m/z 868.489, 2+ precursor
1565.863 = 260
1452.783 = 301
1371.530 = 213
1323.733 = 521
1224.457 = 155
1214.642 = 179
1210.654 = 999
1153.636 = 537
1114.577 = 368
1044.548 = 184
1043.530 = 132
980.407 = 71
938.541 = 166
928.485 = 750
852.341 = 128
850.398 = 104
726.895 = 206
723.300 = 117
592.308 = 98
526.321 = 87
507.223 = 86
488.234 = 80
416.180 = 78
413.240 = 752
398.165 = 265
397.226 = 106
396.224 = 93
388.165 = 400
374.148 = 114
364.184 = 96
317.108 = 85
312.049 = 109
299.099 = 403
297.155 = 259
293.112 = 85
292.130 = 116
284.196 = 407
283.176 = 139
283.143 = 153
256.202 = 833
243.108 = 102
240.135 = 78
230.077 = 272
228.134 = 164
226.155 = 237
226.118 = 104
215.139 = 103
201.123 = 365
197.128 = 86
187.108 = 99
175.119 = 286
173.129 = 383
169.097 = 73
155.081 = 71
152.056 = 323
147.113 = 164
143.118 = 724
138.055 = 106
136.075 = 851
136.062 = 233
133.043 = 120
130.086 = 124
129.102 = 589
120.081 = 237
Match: (+57.02)-LLELGPKPEVAQQTR
Match confidence: more likely than not
Could also be: -
Marked peaks: a1 (143.118), internal-GP (155.081), y1 (175.119), internal-PK (226.155), a2 (256.202), internal-GPK (283.176), b2 (284.196), b3 (413.240), b4 (526.321), y13^2+ (726.895), y8 (928.485), y10 (1153.636), y11 (1210.654), y12 (1323.733), y13 (1452.783), y14 (1565.863)

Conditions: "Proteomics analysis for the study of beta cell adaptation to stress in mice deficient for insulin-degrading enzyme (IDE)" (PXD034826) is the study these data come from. The sample derives from Mus musculus. Conditions of this sample: strain: NOD; material: pancreatic islets. Cleavage enzyme: trypsin. Data were collected on timsTOF. Processing: isotope clusters collapsed and converted to charge 1; other peaks left as measured.